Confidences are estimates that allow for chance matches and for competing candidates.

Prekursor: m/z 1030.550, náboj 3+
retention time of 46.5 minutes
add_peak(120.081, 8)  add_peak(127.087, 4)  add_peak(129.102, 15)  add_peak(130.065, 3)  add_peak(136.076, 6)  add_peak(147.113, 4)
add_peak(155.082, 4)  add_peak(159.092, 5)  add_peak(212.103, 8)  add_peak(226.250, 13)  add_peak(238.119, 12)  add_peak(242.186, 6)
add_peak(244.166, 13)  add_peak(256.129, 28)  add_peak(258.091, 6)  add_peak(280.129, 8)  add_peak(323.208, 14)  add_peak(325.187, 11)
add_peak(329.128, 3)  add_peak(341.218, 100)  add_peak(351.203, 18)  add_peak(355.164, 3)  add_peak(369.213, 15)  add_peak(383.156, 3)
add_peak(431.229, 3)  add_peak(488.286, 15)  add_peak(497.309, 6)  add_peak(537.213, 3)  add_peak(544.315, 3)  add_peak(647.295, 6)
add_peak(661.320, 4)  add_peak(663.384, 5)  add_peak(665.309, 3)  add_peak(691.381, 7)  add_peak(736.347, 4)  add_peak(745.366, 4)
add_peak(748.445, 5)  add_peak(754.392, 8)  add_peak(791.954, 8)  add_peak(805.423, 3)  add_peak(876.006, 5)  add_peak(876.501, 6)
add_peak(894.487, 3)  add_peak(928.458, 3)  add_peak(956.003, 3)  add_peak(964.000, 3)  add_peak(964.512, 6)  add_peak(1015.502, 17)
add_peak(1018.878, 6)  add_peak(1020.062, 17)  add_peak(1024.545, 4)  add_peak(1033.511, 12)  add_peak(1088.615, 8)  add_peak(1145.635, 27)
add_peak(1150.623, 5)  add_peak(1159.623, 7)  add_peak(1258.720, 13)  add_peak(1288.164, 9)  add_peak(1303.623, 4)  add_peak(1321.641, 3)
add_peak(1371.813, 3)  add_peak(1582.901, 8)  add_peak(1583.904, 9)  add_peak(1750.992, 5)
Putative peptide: PTIKPC[+57.0215]PPC[+57.0215]KC[+57.0215]PAPNLLGGPSVFIFPPK (prob. 90%)
PTMs: carbamidomethylation on C6, carbamidomethylation on C9 and carbamidomethylation on C11
Formula: C143H225N35O35S3
Calculated mass: 3088.6064 Da
Share of listed intensity explained: 62%
Order not fixed by the main ion series: P1-T2, I3-C9, K10-C11, P12-A13, P14-N15, G19-V22, F23-I24
Explained peaks: 120.081 is immonium F, 127.087 is int(GP-CO), 129.102 is y1-H2O, 147.113 is y1, 155.082 is int(GP), 212.103 is int(PN), 242.186 is int(IK), 244.166 is y2, 258.091 is int(PC[+57.0215]), 323.208 is y3-H2O, 325.187 is int(PNL), 329.128 is int(C[+57.0215]PA), 341.218 is y3, 431.229 is int(PSVF), 488.286 is y4, 544.315 is int(PSVFI), 661.320 is b11-H2O^2, 691.381 is int(PSVFIF), 745.366 is b13-H2O^2, 748.445 is y6, 791.954 is y15^2, 876.006 is y17^2, 876.501 is y17^2 iso1, 964.000 is b17-H2O^2, 964.512 is y26^3, 1020.062 is y19^2, 1024.545 is precursor-H2O^3, 1088.615 is y10, 1145.635 is y11, 1258.720 is y12, 1371.813 is y13, 1582.901 is y15, 1583.904 is y15 iso1, 1750.992 is y17

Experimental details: The sample derives from Homo sapiens. Tissue homogenates; tau immunoprecipitated with antibody cocktail, reduced/alkylated, on-bead trypsin digestion, HLB desalting; nanoLC C18 (HSS T3) 55 min gradient on Orbitrap Exploris 480, positive mode DDA with HCD. enzyme=trypsin. Instrument: Orbitrap Exploris 480 (fragmentation by HCD).